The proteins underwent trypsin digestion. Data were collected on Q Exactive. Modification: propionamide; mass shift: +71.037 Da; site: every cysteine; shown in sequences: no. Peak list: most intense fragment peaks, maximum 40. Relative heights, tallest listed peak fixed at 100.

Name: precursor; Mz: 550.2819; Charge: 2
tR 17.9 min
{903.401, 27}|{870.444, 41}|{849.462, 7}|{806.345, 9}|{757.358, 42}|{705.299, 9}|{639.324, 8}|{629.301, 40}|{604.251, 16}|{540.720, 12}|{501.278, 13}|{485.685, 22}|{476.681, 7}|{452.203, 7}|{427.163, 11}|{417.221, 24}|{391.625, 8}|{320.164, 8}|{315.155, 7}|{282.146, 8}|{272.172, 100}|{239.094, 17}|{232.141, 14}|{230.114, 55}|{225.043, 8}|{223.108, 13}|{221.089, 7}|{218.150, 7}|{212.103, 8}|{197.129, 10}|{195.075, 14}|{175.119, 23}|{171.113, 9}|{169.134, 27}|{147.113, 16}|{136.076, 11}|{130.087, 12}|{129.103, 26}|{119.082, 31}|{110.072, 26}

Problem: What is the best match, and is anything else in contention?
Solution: TQLGAPDANGR (0.99)

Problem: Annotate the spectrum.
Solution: b2 = 230.114, y8 = 757.358, y9 = 870.444, y6 = 629.301, y4 = 417.221, y1 = 175.119, y2 = 232.141, b2-H2O = 212.103, y6(2+) = 315.155